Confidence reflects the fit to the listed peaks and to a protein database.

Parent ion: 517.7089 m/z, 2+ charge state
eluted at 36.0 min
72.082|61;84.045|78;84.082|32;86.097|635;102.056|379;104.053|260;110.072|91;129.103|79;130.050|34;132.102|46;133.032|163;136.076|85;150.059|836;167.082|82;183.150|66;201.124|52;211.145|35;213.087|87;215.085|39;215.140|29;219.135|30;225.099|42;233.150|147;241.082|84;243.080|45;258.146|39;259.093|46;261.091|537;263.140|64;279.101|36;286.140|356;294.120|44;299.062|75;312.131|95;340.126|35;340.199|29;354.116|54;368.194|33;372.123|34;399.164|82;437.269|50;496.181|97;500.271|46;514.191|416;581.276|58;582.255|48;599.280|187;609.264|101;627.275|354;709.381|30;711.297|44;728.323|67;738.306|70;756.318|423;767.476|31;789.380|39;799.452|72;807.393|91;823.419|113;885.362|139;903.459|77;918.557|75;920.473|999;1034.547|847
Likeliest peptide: SSHSDIEEM (99%)
Formula: C40H63N11O19S
Calculated mass: 1033.4022 Da
Share of listed intensity explained: 54%
Bonds covered: 6 of 8
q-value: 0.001
Ion assignments:
84.045 → immonium E-H2O
86.097 → immonium L/I
102.056 → immonium E
104.053 → immonium M
110.072 → immonium H
150.059 → y1
225.099 → internal SH
241.082 → internal EE-H2O
259.093 → internal EE
261.091 → y2-H2O
279.101 → y2
294.120 → b3-H2O
312.131 → b3
340.126 → internal HSD
399.164 → b4
496.181 → b5-H2O
514.191 → b5
599.280 → a6
609.264 → b6-H2O
627.275 → b6
728.323 → a7
738.306 → b7-H2O
756.318 → b7
885.362 → b8

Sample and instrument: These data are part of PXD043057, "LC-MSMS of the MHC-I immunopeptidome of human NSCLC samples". Derived from Homo sapiens. Recorded for this sample: material: lung tumor tissue; clinical group: non-small cell lung carcinoma; extract: MHC class I immunoprecipitation (W6/32), eluted peptides. Digestion: none; peptides measured without protease treatment. For these measurements the instrument was orbitrap.